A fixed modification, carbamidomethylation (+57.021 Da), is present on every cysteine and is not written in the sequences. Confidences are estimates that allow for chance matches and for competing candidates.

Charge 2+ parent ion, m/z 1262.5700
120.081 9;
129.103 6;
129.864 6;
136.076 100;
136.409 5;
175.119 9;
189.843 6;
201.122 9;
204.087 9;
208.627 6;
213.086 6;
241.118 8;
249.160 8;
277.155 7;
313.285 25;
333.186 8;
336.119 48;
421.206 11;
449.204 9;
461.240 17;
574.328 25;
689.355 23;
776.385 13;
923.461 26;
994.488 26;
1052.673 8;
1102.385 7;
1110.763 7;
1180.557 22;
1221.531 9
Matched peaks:
136.076: imm. Y
336.119: b3
994.488: y9
923.461: y8
574.328: y5
689.355: y6
1180.557: y10
461.240: y4
776.385: y7
421.206: a4
120.081: imm. F
201.122: int(LS)
175.119: y1
449.204: b4
333.186: y3
249.160: int(YL-CO)
277.155: int(YL)
Top hit: GDYLLSSSDDQYWAFSDIQTGR, probability 99%
Molecular formula: C111H158N28O40; Theoretical neutral mass: 2523.1190 Da; Matched intensity: 77%; Cleavages seen: 11 of 21; From protein: Pre-mRNA-processing factor 19 (PRPF19, Q9UMS4); Position in protein: 318-339; Order taken from the database: G1-Y3, L5-Y12, T20-G21

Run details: The sample under study is from Homo sapiens. The sample: strain: primary human umbilical vein endothelial cells (HUVEC); material: cells; extract: nuclear protein fraction; treatment: untreated control; method: Q Exactive, data-dependent label-free. Ion dissociation was performed by HCD.